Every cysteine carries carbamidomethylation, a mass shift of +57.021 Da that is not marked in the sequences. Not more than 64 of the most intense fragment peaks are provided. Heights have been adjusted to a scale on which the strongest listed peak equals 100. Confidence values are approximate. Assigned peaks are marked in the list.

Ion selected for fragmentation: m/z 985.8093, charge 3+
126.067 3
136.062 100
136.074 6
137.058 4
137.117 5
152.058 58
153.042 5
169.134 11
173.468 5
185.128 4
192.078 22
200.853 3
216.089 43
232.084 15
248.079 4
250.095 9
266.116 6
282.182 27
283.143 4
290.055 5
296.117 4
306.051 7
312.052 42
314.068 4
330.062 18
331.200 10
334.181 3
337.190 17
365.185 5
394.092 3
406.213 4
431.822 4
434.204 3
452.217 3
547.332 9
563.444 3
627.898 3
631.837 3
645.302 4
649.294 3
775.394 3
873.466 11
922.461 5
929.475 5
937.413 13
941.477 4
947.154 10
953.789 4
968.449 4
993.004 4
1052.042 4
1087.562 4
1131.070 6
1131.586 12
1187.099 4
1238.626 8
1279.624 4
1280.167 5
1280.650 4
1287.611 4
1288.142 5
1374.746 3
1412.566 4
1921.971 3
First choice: none found
Observed mass: 2954.406 Da

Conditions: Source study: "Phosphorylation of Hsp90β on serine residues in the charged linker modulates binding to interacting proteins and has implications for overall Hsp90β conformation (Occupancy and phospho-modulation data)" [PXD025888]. This sample is of Homo sapiens origin. The experiment used Orbitrap Fusion as its mass spectrometer.